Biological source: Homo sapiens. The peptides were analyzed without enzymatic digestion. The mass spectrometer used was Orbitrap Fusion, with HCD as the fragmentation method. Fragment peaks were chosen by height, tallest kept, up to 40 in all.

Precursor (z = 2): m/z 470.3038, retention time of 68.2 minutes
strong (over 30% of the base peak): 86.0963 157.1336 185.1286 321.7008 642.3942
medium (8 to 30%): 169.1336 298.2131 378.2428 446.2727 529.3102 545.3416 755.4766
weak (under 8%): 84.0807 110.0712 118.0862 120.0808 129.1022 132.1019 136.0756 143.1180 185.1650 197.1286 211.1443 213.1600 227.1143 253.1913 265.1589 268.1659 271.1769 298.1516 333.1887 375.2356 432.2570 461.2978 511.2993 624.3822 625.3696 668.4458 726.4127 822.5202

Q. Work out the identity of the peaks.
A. 132.1019 y1 +L; 375.2356 y3 +SR; 446.2727 y4 +A; 545.3416 y5 +V; 642.3942 y6 +P; 321.7008 y6^2; 755.4766 y7 +L; 378.2428 y7^2; 185.1286 b2 +AL; 298.2131 b3 +L; 271.1769 y2-NH3; 624.3822 y6-H2O; 625.3696 y6-NH3; 157.1336 a2; 461.2978 parent-H2O^2; 169.1336 int. PV-CO; 197.1286 int. PV; 211.1443 int. LP; 268.1659 int. PVA; 511.2993 int. PVASR; 86.0963 immonium L/I

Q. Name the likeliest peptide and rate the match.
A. ALLPVASRL - 0.99

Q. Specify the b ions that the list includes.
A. b2 and b3.

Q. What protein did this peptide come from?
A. Protein CutA (CUTA, O60888), residues 26 to 34.

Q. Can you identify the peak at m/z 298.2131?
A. Peak at m/z 298.2131, assigned b3: the first 3 residues (ALL), charge 1+.

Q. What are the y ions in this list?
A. y1, y3, y4, y5, y6 and y7.